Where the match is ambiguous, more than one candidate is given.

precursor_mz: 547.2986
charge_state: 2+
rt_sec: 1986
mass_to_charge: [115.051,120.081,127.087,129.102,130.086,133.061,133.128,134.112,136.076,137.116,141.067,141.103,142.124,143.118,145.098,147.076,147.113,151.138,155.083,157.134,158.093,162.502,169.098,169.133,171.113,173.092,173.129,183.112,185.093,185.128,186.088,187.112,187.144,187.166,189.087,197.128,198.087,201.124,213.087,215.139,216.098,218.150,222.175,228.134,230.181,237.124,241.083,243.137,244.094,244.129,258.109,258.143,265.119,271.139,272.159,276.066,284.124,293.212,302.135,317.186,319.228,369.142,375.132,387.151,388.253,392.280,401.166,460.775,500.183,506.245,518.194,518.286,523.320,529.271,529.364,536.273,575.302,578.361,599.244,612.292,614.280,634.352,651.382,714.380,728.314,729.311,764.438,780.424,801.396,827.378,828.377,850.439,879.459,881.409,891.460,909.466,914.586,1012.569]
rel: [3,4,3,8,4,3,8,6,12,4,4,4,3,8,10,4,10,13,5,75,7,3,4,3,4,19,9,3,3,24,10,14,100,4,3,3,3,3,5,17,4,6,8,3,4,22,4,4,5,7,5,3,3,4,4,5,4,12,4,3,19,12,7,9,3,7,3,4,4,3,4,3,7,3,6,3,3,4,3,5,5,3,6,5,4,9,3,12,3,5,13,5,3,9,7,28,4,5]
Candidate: AIEEQMVAAK[Label:2H(4)] [almost certain]
Theoretical neutral mass: 1092.5787 Da
Mass error: +3.6 ppm
Protein match: RNA cytidine acetyltransferase (NAT10, Q9H0A0)
Species: Homo sapiens
Order not fixed by the main ion series: A1-I2
Fragment matches:
- 133.128: y1-H2O
- 134.112: y1-NH3
- 151.138: y1
- 157.134: a2
- 185.128: b2
- 222.175: y2
- 293.212: y3
- 369.142: internal EEQ-H2O
- 387.151: internal EEQ
- 392.280: y4
- 518.194: internal EEQM
- 523.320: y5
- 634.352: y6-NH3
- 651.382: y6
- 780.424: y7
- 891.460: y8-H2O
- 909.466: y8

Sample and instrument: The specimen is from Homo sapiens. Sample conditions: strain: HAP1; material: cells; dose: 5 µM; time: 4 hours; extract: diGly (ubiquitin remnant) peptide enrichment. The protease used was trypsin. Fragmentation was carried out by HCD, with Q Exactive Plus as the instrument.